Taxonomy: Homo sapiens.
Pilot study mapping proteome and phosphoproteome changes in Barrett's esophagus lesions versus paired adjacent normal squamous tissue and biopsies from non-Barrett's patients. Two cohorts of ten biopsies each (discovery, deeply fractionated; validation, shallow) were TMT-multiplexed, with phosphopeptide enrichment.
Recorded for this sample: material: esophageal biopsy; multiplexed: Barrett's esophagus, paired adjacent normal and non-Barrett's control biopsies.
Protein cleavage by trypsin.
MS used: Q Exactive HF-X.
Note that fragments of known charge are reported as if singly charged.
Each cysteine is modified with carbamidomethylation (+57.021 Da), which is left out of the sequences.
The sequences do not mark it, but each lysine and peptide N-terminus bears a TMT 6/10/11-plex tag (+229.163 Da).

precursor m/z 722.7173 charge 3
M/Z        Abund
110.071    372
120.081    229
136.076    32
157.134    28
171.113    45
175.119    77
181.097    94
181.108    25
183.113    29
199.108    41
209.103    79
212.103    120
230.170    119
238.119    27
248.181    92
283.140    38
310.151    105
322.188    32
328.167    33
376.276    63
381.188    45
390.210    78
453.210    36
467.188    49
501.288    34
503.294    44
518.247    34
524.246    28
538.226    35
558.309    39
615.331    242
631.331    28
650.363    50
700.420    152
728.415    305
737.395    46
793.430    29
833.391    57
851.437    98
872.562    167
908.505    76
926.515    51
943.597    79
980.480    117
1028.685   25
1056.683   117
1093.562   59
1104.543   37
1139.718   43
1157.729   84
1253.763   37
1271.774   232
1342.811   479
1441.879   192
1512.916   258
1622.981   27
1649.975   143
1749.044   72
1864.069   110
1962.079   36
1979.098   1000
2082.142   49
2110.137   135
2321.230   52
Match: DGVGGLPTFLENSFIGSAR - 0.99
Modifications: only the fixed ones
Elemental formula: C94[13C]4H153N24[15N]O30
Theoretical neutral mass: 2165.1320 Da
Share of listed intensity explained: 27%
Order not fixed by the main ion series: D1-V3, P7-T8, G16-A18
Annotated peaks:
m/z 175.119: y1
m/z 390.210: y4
m/z 503.294: y5
m/z 650.363: y6
m/z 737.395: y7
m/z 851.437: y8
m/z 980.480: y9
m/z 1093.562: y10
m/z 501.288: b3
m/z 558.309: b4
m/z 615.331: b5
m/z 728.415: b6
m/z 926.515: b8
m/z 908.505: b8-H2O
m/z 700.420: a6
m/z 120.081: imm F
m/z 230.170: intact tag